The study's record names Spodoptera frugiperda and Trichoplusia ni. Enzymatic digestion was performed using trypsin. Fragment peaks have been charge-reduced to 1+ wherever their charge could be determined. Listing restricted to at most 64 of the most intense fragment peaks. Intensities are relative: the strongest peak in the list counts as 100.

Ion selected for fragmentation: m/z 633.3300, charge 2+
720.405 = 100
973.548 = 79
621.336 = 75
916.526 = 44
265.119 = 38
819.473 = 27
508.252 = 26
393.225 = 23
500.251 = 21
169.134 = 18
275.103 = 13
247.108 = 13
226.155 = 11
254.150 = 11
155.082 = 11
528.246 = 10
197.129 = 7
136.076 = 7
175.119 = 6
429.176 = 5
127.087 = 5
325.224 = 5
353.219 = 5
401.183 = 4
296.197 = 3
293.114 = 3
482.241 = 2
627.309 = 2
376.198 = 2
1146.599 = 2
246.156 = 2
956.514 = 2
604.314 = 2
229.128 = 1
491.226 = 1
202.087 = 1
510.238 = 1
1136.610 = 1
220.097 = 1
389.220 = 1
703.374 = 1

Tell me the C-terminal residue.
It is arginine (R).

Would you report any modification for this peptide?
No modification to report.

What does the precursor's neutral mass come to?
1264.645 Da, calculated as (m/z − 1.00728) × 2.

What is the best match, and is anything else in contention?
EYGPVVIDFAR
Certainty: 0.99
Runners-up: none close

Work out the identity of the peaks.
internal GP-CO at 127.087; Imm-Y at 136.076; internal GP at 155.082; internal PV-CO at 169.134; y1 at 175.119; internal PV at 197.129; y2-NH3 at 229.128; y2 at 246.156; internal GPV at 254.150; a2 at 265.119; b2-H2O at 275.103; b2 at 293.114; internal PVV at 296.197; internal GPVV at 353.219; y3-NH3 at 376.198; y3 at 393.225; b4-H2O at 429.176; y4-NH3 at 491.226; y4 at 508.252; b5-H2O at 528.246; y5-NH3 at 604.314; y5 at 621.336; b6-H2O at 627.309; y6-NH3 at 703.374; y6 at 720.405; y7 at 819.473; y8 at 916.526; y9-NH3 at 956.514; y9 at 973.548; y10 at 1136.610

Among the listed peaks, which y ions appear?
y1, y2, y3, y4, y5, y6, y7, y8, y9 and y10.

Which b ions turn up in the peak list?
b2.

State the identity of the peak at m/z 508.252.
Peak at m/z 508.252, assigned y4: the last 4 residues (DFAR), charge 1+.